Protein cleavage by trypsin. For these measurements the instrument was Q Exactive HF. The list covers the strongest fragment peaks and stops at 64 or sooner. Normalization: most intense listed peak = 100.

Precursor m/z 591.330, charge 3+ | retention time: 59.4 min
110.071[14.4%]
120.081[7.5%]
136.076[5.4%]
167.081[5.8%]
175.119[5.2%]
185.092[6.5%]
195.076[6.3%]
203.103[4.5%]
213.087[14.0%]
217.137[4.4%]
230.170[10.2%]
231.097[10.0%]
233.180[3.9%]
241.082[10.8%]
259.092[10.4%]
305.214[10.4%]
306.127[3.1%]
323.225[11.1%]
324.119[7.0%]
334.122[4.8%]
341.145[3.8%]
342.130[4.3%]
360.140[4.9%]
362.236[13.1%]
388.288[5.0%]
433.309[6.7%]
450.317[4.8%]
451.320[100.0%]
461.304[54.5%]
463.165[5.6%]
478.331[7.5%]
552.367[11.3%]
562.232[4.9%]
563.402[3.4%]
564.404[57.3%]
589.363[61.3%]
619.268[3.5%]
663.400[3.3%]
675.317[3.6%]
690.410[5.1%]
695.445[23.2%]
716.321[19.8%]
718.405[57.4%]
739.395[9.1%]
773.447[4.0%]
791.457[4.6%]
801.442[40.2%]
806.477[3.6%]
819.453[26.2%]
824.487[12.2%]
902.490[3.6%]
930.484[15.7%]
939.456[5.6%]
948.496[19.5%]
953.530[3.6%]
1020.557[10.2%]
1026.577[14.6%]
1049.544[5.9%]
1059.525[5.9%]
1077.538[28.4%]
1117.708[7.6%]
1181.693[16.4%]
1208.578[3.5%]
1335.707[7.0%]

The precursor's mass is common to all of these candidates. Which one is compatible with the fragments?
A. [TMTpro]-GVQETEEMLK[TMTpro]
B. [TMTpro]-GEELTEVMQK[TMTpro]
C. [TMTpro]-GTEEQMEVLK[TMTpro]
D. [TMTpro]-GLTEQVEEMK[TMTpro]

Candidate A: [TMTpro]-GVQETEEMLK[TMTpro].

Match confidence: near certain, 99%
Assignments:
- internal-ET-CO, 203.103
- internal-ET-H2O, 213.087
- internal-ET, 231.097
- internal-EE-H2O, 241.082
- internal-EE, 259.092
- cleaved tag, 305.214
- internal-ETE-H2O, 342.130
- internal-ETE, 360.140
- b1, 362.236
- a2, 433.309
- y1, 451.320
- b2, 461.304
- y2, 564.404
- b3, 589.363
- a4, 690.410
- y3, 695.445
- b4, 718.405
- a5, 791.457
- b5-H2O, 801.442
- y4-H2O, 806.477
- b5, 819.453
- y4, 824.487
- b6-H2O, 930.484
- b6, 948.496
- y5, 953.530
- a7, 1049.544
- b7-H2O, 1059.525
- b7, 1077.538
- b8, 1208.578